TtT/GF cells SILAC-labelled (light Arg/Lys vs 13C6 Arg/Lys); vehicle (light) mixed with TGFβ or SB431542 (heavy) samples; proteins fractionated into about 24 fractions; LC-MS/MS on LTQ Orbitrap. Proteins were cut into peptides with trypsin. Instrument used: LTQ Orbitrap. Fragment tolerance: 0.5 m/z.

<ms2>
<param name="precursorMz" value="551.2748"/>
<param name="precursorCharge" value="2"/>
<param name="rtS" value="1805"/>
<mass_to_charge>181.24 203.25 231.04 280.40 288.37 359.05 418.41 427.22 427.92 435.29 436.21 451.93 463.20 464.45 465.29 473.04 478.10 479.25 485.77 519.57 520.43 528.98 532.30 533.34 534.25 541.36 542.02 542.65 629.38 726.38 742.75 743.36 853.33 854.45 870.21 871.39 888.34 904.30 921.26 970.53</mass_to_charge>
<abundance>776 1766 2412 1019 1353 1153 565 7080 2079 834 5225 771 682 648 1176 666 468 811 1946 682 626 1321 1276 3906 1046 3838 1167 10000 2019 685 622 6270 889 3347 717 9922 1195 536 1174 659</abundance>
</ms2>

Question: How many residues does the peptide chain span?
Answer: Residues: 9.

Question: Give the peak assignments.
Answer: 181.24 y(1); 280.40 y(2); 427.22 y(3); 629.38 y(5); 743.36 y(6); 871.39 y(7); 436.21 y(7) 2+; 970.53 y(8); 485.77 y(8) 2+; 231.04 b(2); 359.05 b(3); 473.04 b(4); 921.26 b(8); 726.38 y(6)-NH3; 853.33 y(7)-H2O; 904.30 b(8)-NH3; 203.25 a(2); 532.30 a(5); 542.65 precursor-H2O 2+

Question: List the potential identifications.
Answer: MVQNSDFVR(+6.02)
Posterior probability: 99%

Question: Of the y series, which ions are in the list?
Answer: y1, y2, y3, y5, y6, y7 and y8.

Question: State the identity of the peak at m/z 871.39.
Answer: At m/z 871.39: y(7), corresponding to the last 7 residues (QNSDFVR), charge 1+.

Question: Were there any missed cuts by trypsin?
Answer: Missed sites: 0.